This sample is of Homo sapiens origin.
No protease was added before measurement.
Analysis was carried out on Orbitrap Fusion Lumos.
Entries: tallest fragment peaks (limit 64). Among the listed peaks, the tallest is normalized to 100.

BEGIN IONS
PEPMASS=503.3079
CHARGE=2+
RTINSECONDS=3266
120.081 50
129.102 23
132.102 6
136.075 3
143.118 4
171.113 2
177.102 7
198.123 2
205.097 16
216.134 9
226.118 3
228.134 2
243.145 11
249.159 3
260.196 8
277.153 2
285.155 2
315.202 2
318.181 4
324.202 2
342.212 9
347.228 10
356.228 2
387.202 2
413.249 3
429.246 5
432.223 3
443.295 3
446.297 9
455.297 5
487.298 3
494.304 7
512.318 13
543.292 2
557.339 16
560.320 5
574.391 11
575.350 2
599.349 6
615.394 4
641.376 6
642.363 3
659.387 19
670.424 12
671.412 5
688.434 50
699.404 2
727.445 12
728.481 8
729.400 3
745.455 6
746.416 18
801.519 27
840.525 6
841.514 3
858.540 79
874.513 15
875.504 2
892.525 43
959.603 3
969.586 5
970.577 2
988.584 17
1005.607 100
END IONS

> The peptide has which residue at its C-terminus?
Leucine or isoleucine (L/I).

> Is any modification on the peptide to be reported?
The answer is no.

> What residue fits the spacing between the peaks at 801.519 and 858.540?
The match is glycine (G): gap 57.021, residue mass 57.021.

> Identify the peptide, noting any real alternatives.
FGINKVSKL (confidence 0.99)

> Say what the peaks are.
y1: 132.10
y2: 260.20
y3: 347.23
y4: 446.30
y5: 574.39
y6: 688.43
y7: 801.52
y8: 858.54
b2: 205.10
b3: 318.18
b4: 432.22
b5: 560.32
b6: 659.39
b7: 746.42
b8: 874.51
y6-H2O: 670.42
y6-NH3: 671.41
y8-H2O: 840.53
y8-NH3: 841.51
b5-NH3: 543.29
b6-H2O: 641.38
b6-NH3: 642.36
b8-NH3 2+: 429.25
a2: 177.10
prec-H2O 2+: 494.30
prec: 1005.61
internal GI-CO: 143.12
internal GI: 171.11
internal SK-H2O: 198.12
internal SK: 216.13
internal IN: 228.13
internal NK: 243.15
internal GIN: 285.16
internal KVS: 315.20
internal NKV: 342.21
internal INK: 356.23
internal GINK: 413.25
internal KVSK: 443.30
internal INKV: 455.30
imm F: 120.08